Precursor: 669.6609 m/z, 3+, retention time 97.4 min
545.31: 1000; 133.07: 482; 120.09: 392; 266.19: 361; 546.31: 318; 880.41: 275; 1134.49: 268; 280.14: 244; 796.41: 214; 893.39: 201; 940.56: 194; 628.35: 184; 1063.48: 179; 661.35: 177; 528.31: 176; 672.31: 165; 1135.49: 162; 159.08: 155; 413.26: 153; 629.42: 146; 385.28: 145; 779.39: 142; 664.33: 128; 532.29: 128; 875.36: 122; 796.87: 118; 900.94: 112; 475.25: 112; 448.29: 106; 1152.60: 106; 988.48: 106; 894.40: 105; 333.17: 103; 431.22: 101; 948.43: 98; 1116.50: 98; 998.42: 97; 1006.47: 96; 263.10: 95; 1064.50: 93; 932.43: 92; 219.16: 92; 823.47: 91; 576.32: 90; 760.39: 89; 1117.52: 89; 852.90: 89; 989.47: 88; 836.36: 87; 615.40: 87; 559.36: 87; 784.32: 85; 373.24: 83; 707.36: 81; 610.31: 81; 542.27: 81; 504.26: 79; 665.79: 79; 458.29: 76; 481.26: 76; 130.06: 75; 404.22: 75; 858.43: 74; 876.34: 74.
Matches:
* FGQAATMEGIGAIGGTPPAFN (confidence 0.99)
Chemical formula: C89H135N23O28S
Theoretical neutral mass: 2005.9568 Da
Precursor mass error: +2.0 ppm
Bonds covered: 15 of 20
Protein: Non-POU domain-containing octamer-binding protein (NONO, Q15233)
Taxon: Homo sapiens
Measured neutral mass: 2005.961 Da
Order not shown by the fragments: F1-Q3, G14-T16, P18-A19
Marked peaks: imm F at 120.09; y(1) at 133.07; y(2)-NH3 at 263.10; y(2) at 280.14; b(3) at 333.17; b(4) at 404.22; y(4)-NH3 at 431.22; y(4) at 448.29; b(5)-NH3 at 458.29; b(5) at 475.25; b(11)++ at 532.29; y(5) at 545.31; y(5) 13C at 546.31; b(6) at 576.32; b(13)-H2O++ at 615.40; y(6)-H2O at 628.35; b(15)-H2O++ at 672.31; b(7) at 707.36; y(8) at 760.39; b(8) at 836.36; b(9)-H2O at 875.36; b(9) at 893.39; b(9) 13C at 894.40; b(10)-H2O at 988.48; b(10) at 1006.47; b(11) at 1063.48; b(11) 13C at 1064.50; b(12)-H2O at 1116.50; b(12) at 1134.49; b(12) 13C at 1135.49

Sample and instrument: The material is from Homo sapiens. The protein sample was treated with trypsin for digestion. Fragmentation: HCD; instrument: Orbitrap Fusion Lumos. MS2 resolution: low (0.5 m/z tolerance).